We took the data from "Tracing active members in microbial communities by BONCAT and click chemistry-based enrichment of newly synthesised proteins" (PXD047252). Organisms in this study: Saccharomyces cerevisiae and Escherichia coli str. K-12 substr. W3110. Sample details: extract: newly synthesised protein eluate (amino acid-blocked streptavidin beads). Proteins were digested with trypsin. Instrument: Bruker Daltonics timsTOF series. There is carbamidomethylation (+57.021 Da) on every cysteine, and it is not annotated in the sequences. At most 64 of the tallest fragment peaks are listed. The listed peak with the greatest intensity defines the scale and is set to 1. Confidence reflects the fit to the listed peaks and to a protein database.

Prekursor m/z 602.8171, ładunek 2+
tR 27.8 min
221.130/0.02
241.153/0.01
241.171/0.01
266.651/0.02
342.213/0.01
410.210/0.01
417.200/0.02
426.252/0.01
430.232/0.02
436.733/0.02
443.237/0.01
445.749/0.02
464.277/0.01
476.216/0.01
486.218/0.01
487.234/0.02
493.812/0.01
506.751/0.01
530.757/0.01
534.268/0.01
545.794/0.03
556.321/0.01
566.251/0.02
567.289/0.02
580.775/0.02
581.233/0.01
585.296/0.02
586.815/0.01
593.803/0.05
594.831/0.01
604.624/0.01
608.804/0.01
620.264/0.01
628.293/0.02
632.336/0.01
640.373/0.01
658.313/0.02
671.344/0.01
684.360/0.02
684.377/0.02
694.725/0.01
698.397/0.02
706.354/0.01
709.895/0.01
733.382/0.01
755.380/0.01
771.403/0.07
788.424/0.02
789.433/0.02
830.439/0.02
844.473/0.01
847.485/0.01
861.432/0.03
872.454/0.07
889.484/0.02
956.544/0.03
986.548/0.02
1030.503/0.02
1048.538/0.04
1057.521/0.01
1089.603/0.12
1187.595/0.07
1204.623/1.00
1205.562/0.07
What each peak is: y6+ (788.424); y7+ (889.484); y9+ (1089.603); b4+ (417.200); b9+ (1030.503); y3-NH3+ (443.237); y4-NH3+ (556.321); y5-NH3+ (684.377); y6-NH3+ (771.403); y7-NH3+ (872.454); y7-NH3++ (436.733); b5-H2O+ (486.218); b9-H2O++ (506.751); parent-H2O++ (593.803); parent+ (1204.623); internal ITSQ (430.232)
Likeliest peptide: DSITSQLERR - 80%; or something else - 20%